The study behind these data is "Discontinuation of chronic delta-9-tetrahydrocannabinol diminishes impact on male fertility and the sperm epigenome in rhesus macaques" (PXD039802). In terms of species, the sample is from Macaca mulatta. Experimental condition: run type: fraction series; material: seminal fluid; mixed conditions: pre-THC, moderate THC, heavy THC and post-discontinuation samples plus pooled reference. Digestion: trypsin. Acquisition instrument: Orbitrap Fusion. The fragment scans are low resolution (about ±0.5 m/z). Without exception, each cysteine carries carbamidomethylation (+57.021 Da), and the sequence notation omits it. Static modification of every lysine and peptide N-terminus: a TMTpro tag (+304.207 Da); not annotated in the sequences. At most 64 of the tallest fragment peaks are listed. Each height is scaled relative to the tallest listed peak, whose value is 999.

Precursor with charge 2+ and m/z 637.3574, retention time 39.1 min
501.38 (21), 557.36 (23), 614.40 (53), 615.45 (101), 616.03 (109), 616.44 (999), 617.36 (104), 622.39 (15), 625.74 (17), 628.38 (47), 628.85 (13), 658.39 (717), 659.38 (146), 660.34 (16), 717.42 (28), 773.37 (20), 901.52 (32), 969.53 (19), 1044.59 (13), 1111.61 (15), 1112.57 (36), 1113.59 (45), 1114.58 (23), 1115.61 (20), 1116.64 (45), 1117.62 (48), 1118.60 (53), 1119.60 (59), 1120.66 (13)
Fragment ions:
b2	501.38
y5	557.36
b3	616.44
b3+i	617.36
precursor-H2O²⁺	628.38
y6	658.39
y6+i	659.38
b4	717.42
b6	901.52
Proposed peptide: PVDTPSPTR (prob. 98%)
Theoretical neutral mass: 1272.6999 Da
Explained intensity: 74%
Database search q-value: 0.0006
Neutral mass: 1272.700 Da
Specificity: one end was not made by the enzyme